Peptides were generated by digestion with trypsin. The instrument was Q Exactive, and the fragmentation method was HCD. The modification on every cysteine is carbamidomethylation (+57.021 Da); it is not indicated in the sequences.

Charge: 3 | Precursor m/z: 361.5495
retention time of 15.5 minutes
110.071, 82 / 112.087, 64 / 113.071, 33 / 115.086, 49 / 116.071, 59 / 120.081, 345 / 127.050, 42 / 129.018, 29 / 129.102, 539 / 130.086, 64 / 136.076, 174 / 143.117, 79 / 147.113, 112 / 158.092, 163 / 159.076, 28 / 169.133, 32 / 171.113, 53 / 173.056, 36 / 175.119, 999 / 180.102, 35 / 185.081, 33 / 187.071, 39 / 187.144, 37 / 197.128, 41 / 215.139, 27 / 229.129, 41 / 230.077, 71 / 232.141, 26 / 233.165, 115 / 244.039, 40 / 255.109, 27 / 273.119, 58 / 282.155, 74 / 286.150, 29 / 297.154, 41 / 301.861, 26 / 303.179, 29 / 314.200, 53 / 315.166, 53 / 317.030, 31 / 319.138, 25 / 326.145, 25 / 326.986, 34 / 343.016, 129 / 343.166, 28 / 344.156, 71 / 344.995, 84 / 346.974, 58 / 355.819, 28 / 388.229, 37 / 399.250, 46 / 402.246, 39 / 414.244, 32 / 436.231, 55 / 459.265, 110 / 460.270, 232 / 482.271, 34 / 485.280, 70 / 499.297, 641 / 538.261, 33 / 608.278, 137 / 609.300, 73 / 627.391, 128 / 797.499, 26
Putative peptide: IGDGLKPVQR (near certain)
Molecular formula: C47H83N15O14 | Calculated monoisotopic mass: 1081.6244 Da | Precursor error: +2.1 ppm | Explained intensity: 43% | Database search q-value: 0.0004 | Precursor neutral mass: 1081.627 Da | Peptide ends: one end was not made by the enzyme
Marked peaks: 112.087 Imm-R-NH3 | 143.117 a2 | 158.092 y1-NH3 | 171.113 b2 | 175.119 y1 | 230.077 int(GDG) | 286.150 y2-NH3 | 303.179 y2 | 314.200 y5++ | 315.166 a4 | 343.166 b4 | 399.250 y7++ | 402.246 y3 | 482.271 y4-NH3 | 485.280 y9++ | 499.297 y4 | 627.391 y5 | 797.499 y7